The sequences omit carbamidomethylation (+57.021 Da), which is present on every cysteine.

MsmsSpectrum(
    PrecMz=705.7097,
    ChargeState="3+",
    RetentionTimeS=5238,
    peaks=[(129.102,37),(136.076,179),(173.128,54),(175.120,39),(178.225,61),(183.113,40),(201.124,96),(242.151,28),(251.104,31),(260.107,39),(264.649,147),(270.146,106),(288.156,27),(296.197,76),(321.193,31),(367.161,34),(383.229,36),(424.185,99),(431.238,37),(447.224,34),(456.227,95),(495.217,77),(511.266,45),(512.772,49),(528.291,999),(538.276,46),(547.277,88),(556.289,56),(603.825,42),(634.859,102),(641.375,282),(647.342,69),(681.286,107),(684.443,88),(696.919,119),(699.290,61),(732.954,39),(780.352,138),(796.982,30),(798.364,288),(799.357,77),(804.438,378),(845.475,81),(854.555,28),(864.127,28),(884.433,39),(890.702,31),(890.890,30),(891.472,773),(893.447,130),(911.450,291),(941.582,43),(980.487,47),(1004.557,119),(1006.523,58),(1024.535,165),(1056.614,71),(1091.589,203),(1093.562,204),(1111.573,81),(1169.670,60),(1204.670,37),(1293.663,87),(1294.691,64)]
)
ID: EPSAGAGEVLLSISYLPAANR
Certainty: very strong, 99%
Also possible: none in contention
Modifications: none
Molecular formula: C93H151N25O31
Calculated mass: 2114.1008 Da
Share of listed intensity explained: 76%
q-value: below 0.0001
Species: Mus musculus
Precursor neutral mass: 2114.107 Da
Labelled peaks: [(175.120, "y1"), (431.238, "y4"), (528.291, "y5"), (264.649, "y5++"), (641.375, "y6"), (321.193, "y6++"), (804.438, "y7"), (891.472, "y8"), (1004.557, "y9"), (1091.589, "y10"), (1204.670, "y11"), (699.290, "b8"), (798.364, "b9"), (911.450, "b10"), (1024.535, "b11"), (1111.573, "b12"), (511.266, "y5-NH3"), (367.161, "b4-H2O"), (424.185, "b5-H2O"), (495.217, "b6-H2O"), (681.286, "b8-H2O"), (780.352, "b9-H2O"), (893.447, "b10-H2O"), (1006.523, "b11-H2O"), (1093.562, "b12-H2O"), (1293.663, "b14-H2O"), (173.128, "LS-CO internal"), (183.113, "LS-H2O internal"), (201.124, "LS internal"), (251.104, "SY internal"), (270.146, "SIS-H2O internal"), (288.156, "SIS internal"), (136.076, "imm. Y")]

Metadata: The sample under study is from Mus musculus. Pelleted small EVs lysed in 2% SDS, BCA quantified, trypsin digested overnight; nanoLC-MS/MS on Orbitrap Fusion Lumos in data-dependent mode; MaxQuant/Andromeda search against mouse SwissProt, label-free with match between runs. Sample conditions: strain: MIN6; material: small extracellular vesicles from beta cells. Digestion: trypsin. MS/MS on Orbitrap Fusion Lumos, fragmentation by HCD.